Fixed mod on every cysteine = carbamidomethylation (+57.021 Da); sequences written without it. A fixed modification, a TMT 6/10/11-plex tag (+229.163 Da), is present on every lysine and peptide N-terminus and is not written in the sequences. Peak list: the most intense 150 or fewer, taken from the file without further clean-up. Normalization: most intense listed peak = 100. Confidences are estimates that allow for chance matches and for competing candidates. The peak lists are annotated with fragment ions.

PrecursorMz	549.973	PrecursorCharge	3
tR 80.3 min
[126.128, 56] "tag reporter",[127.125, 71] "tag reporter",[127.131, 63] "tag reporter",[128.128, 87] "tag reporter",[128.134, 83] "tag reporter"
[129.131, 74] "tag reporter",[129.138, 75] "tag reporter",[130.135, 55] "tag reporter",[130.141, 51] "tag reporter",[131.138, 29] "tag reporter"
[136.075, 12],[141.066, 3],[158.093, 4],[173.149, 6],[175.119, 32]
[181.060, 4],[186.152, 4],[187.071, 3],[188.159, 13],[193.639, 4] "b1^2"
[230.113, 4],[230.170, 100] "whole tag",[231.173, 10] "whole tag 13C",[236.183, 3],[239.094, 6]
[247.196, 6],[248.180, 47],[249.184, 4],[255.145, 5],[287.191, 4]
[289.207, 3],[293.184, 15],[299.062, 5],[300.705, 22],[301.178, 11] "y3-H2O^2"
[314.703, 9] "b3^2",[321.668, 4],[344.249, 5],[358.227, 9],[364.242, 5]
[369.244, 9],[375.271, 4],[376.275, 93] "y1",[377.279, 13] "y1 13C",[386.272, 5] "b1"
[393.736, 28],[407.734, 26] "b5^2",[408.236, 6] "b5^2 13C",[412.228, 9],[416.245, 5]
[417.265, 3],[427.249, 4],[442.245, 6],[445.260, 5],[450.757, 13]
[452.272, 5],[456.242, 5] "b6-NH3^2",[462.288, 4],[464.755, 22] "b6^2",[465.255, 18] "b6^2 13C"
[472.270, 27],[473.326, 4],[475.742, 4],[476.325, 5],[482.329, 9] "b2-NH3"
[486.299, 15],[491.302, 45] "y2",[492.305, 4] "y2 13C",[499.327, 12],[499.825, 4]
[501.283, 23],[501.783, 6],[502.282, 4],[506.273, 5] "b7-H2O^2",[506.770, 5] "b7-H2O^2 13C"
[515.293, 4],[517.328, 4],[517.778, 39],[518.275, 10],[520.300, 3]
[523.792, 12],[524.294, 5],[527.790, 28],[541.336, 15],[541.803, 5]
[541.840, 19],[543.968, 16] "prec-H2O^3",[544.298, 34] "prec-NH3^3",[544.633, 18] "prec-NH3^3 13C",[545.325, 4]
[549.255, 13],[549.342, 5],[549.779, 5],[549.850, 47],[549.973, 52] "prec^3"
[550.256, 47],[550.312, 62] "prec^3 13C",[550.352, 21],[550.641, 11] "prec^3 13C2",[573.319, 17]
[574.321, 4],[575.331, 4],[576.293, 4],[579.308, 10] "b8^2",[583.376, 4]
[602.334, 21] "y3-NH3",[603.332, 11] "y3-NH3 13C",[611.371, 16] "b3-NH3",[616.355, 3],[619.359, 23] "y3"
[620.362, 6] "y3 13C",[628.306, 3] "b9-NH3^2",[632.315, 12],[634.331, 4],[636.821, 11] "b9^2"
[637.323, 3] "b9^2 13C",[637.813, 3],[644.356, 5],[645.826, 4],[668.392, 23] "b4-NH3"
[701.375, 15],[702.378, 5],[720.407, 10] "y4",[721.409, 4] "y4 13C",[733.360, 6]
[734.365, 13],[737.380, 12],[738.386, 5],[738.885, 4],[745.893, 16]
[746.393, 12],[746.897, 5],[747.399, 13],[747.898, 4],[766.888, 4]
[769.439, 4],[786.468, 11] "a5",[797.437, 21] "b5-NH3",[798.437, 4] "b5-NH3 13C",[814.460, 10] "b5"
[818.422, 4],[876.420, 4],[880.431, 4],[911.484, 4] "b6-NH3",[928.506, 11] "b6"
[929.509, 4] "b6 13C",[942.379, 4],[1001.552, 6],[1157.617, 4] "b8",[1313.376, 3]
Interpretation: RLEGENTQDK
Confidence in the match: 99%
Modifications: only the fixed ones
Chemical formula: C63[13C]8H120N18[15N]2O24
Calculated mass: 1646.8993 Da
Explained intensity: 61%
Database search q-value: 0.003
Source protein: Staphylococcal nuclease domain-containing protein 1 (SND1, Q7KZF4)
Position in protein: 377-386

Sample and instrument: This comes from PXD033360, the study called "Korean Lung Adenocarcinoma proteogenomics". This sample is of Homo sapiens origin. Experimental condition: material: lung tissue; clinical group: never-smoker lung adenocarcinoma without EGFR or ALK alteration; extract: tryptic peptides, high-pH reversed-phase fraction, global proteome; fraction: 1. Enzyme: trypsin. MS2 spectra: HCD, acquired on Q Exactive.